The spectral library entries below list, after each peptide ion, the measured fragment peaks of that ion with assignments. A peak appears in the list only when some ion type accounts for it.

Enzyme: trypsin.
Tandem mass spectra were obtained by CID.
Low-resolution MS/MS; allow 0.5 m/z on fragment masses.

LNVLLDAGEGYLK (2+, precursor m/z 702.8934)
327.19|16% "b3";
440.18|56% "b4";
609.24|21% "y5";
668.49|18% "b6";
693.63|33% "parent-H2O 2+";
737.47|47% "y7";
852.36|100% "y8";
965.40|85% "y9";
1078.56|32% "y10";
1145.43|14% "b11";
1177.65|15% "y11"
Est. probability: 0.99

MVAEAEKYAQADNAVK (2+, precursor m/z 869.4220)
431.18|19% "b4 or y4";
529.18|14% "y5-NH3";
711.49|23% "b13 2+";
727.35|26% "y7-H2O";
746.84|29% "b14 2+";
754.41|31% "y14 2+";
804.21|32% "y15 2+";
816.37|64% "y8";
904.56|17% "b8-H2O";
922.32|23% "b8";
979.37|100% "y9";
980.48|15% "y9 M+1";
993.52|28% "b9";
1107.54|30% "y10";
1108.60|16% "y10 M+1";
1121.46|14% "b10";
1236.80|25% "y11";
1307.54|74% "y12 or b12";
1507.74|16% "y14";
1591.92|14% "b15"
Est. probability: 0.90